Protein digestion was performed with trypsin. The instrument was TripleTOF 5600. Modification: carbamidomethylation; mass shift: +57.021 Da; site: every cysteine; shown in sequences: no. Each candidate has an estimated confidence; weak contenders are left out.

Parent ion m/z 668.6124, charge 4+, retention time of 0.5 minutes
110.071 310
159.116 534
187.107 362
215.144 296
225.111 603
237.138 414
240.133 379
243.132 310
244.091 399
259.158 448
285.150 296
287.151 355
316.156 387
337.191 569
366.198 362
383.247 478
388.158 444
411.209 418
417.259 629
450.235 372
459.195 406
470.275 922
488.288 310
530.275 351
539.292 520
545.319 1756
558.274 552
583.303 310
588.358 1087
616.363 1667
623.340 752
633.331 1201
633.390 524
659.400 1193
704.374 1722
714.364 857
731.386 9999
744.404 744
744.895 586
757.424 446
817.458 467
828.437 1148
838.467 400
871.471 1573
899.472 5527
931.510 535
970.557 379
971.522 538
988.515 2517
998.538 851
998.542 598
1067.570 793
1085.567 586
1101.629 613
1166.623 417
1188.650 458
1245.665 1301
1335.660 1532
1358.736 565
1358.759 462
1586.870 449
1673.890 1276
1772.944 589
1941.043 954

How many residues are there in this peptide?
Peptide length = 26 residues.

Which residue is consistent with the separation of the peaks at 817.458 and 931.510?
The interval measures 114.052 and matches asparagine (N), residue mass 114.043.

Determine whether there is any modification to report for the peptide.
Modifications to report: none.

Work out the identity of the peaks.
383.247 y3
470.275 y4
633.331 y5
704.374 y6
817.458 y7
931.510 y8
988.515 y9
1188.650 y11
1245.665 y12
623.340 y12++
1358.736 y13
744.404 y14++
1586.870 y15
1673.890 y16
1772.944 y17
1941.043 y19
417.259 b3
545.319 b5
616.363 b6
731.386 b7
366.198 b7++
828.437 b8
899.472 b9
450.235 b9++
998.542 b10
1085.567 b11
287.151 b2-NH3
714.364 b7-NH3
1067.570 b11-H2O
1166.623 b12-H2O
187.107 internal VS
243.132 internal EL
110.071 imm(H)

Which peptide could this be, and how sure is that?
{"RFLAGADPAVSVELGSLGNLAYSHVK": "99%"}

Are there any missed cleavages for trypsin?
After R1; 1 in total.

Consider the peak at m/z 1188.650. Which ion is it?
m/z 1188.650 = y11; the last 11 residues (SLGNLAYSHVK), charge 1+.

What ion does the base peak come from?
m/z: 731.386 | Ion: b7 | Description: the first 7 residues (RFLAGAD), charge 1+

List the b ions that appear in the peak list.
b3, b5, b6, b7, b8, b9, b10 and b11.